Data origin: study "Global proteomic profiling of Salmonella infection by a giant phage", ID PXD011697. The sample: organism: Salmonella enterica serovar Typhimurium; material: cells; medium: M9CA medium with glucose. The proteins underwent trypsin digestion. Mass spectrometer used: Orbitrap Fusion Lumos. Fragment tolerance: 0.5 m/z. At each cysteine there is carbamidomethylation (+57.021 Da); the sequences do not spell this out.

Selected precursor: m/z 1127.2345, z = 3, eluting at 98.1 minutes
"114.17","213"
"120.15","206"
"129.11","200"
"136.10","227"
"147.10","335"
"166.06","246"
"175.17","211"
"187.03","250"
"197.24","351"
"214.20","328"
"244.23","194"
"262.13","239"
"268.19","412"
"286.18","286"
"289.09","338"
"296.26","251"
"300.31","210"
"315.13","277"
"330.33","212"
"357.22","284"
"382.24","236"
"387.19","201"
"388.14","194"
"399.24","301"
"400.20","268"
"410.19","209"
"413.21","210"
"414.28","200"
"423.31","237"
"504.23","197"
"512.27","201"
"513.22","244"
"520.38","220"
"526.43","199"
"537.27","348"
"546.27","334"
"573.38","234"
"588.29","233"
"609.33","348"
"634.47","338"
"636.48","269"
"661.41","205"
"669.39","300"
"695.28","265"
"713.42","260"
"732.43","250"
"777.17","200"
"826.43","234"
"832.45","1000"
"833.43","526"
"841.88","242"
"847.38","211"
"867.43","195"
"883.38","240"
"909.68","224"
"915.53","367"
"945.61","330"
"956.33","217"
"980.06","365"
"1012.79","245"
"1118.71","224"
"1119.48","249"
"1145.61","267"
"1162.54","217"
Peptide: (ac)-VM(ox)VTSHLGRPTEGEYNEEFSLLPVVNYLK
Conf.: 0.85
Alternatives: n/a
Theoretical neutral mass: 3378.6806 Da | Mass error: +0.3 ppm | Bond coverage: 15 of 28 | Neutral mass: 3378.682 Da
Peak identities: 114.17: a1 | 120.15: imm F | 129.11: y1-H2O | 136.10: imm Y | 147.10: y1 | 289.09: b2 | 357.22: b6^2+ | 423.31: y3 | 520.38: b9^2+ | 537.27: y4 | 573.38: y10^2+ | 636.48: y5 | 695.28: b6-H2O | 713.42: b6 | 777.17: b14^2+ | 826.43: b7 | 832.45: y7 | 833.43: y7 13C | 883.38: b8 | 915.53: b16^2+ | 945.61: y8 | 980.06: b17^2+ | 1145.61: y10